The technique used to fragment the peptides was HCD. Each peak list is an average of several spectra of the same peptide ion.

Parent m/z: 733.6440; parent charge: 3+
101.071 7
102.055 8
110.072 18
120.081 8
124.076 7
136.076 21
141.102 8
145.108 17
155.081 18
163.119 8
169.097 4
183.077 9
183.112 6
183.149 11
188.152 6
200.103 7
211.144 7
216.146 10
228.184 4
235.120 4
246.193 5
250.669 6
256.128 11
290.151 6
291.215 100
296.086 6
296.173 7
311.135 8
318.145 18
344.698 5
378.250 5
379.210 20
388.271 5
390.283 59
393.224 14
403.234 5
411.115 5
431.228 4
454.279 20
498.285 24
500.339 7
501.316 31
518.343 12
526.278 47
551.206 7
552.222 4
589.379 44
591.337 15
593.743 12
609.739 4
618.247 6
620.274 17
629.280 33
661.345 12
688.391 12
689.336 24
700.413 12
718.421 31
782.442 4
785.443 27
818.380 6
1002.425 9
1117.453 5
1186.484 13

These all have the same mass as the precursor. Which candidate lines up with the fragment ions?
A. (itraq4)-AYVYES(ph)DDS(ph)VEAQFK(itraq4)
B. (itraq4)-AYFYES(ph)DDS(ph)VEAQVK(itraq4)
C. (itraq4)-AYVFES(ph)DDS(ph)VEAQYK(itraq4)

Answer: B ((itraq4)-AYFYES(ph)DDS(ph)VEAQVK(itraq4)).

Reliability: 0.99
Peak assignments:
y(1): 291.22
y(2): 390.28
y(3): 518.34
y(4): 589.38
y(5): 718.42
b(1): 216.15
b(2): 379.21
b(3): 526.28
b(4): 689.34
b(5): 818.38
y(3)-H2O: 500.34
y(3)-NH3: 501.32
y(5)-H2O: 700.41
b(7)-H3PO4: 1002.43
b(8)-H3PO4: 1117.45
a(1): 188.15
a(3): 498.29
a(4): 661.35
int AQ: 200.10
int YF: 311.14
imm. Q: 101.07
imm. E: 102.06
imm. F: 120.08
imm. Y: 136.08
cleaved tag: 145.11